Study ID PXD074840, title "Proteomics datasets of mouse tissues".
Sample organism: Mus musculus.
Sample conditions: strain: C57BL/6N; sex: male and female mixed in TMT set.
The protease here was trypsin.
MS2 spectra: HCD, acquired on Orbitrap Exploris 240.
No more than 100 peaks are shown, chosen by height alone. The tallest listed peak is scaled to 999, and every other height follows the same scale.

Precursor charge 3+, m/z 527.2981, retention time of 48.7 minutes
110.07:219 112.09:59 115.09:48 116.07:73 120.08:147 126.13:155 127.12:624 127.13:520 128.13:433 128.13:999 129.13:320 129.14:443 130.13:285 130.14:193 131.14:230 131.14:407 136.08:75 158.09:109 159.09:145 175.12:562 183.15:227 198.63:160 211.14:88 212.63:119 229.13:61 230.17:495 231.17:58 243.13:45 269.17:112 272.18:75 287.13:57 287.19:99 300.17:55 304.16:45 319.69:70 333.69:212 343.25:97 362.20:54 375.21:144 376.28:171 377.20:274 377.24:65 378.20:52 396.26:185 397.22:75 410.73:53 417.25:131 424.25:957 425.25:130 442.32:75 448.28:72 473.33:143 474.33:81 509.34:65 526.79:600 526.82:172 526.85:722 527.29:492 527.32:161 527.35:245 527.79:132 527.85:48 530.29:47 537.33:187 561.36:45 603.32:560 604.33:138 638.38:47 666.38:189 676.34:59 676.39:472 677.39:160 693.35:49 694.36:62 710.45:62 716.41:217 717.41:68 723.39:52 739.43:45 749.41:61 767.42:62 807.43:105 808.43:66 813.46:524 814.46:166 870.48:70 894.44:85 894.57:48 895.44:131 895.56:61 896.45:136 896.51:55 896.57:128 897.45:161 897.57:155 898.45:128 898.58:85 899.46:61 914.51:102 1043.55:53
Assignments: 175.12 y1; 304.16 y2; 417.25 y3; 603.32 y4; 716.41 y5; 813.46 y6; 914.51 y7; 1043.55 y8; 287.19 b1; 424.25 b2; 212.63 b2++; 537.33 b3; 269.17 b3++; 666.38 b4; 333.69 b4++; 767.42 b5; 158.09 y1-NH3; 287.13 y2-NH3; 749.41 b5-H2O; 375.21 b5-H2O++; 396.26 a2; 509.34 a3; 638.38 a4; 739.43 a5; 183.15 internal-PI-CO; 211.14 internal-PI; 243.13 internal-LE; 272.18 internal-IW-CO; 300.17 internal-IW; 397.22 internal-PIW; 110.07 imm H; 112.09 imm R-NH3; 159.09 imm W; 230.17 whole tag; 126.13 tag reporter; 127.12 tag reporter; 127.13 tag reporter; 128.13 tag reporter; 128.13 tag reporter; 129.13 tag reporter; 129.14 tag reporter; 130.13 tag reporter; 130.14 tag reporter; 131.14 tag reporter; 131.14 tag reporter; 231.17 whole tag M+1; 425.25 b2 M+1; 604.33 y4 M+1; 717.41 y5 M+1; 814.46 y6 M+1
Peptide matches:
- [TMT6plex]-GHLETPIWIER | near certain
Molecular formula: C70[13C]4H115N18[15N]O19
Intensity explained: 63%
Backbone bonds with an ion: 10 of 10
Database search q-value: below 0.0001
Taxon: Mus musculus